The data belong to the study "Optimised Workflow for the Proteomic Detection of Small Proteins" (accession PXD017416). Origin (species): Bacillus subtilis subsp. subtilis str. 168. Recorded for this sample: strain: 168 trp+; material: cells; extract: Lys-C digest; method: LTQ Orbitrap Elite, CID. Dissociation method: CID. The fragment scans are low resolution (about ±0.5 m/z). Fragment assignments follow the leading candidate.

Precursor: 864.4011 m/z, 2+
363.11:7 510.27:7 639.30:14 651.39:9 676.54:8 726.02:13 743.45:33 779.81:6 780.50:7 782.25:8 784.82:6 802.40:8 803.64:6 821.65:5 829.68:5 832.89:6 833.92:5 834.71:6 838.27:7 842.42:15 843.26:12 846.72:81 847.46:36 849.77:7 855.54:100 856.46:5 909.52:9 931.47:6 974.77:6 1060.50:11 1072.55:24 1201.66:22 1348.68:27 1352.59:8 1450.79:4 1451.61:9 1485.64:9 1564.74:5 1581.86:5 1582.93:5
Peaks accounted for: y5 (651.39); y6 (780.50); y7 (909.52); y8 (1072.55); y9 (1201.66); y10 (1348.68); y11 (1485.64); y11^2 (743.45); b3-NH3 (363.11); b4-NH3 (510.27); b5-NH3 (639.30); b6-NH3 (802.40); b7-NH3 (931.47); b8-NH3 (1060.50); b10-NH3 (1352.59); b10-H2O^2 (676.54); b11-NH3 (1451.61); b11-H2O^2 (726.02); b12-NH3 (1564.74); p-H2O^2 (855.54)
Rank 1: QNHFEYEEYEVLK - 99%
Mods: none
Chemical formula: C79H110N18O26
Theoretical neutral mass: 1726.7839 Da
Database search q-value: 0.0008
Protein: Uncharacterized ABC transporter ATP-binding protein YkpA (ykpA, O31716)
Neutral mass: 1726.788 Da